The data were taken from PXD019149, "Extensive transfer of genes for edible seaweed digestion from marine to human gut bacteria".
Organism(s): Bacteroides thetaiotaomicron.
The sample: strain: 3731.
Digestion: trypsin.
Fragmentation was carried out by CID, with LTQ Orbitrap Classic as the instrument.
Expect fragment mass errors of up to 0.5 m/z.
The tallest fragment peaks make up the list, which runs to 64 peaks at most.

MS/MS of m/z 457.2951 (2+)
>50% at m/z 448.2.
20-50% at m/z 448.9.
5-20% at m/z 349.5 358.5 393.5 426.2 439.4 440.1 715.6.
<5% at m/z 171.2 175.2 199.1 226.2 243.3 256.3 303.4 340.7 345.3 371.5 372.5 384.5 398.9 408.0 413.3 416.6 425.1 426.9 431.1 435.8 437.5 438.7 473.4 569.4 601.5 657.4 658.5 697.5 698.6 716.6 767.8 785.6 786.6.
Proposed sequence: VVNKKPTK
Posterior probability: 99%
Chemical formula: C41H76N12O11
Calculated mass: 912.5757 Da
Share of listed intensity explained: 56%
Bonds covered: 4 of 7
Observed mass: 912.576 Da
Residues the ladder does not order: N3-K4, P6-K8
Assignments: 345.3: y3; 473.4: y4; 715.6: y6; 358.5: y6++; 408.0: y7++; 199.1: b2; 569.4: b5; 697.5: y6-H2O; 349.5: y6-H2O++; 171.2: a2; 448.2: precursor-H2O++; 716.6: y6 M+1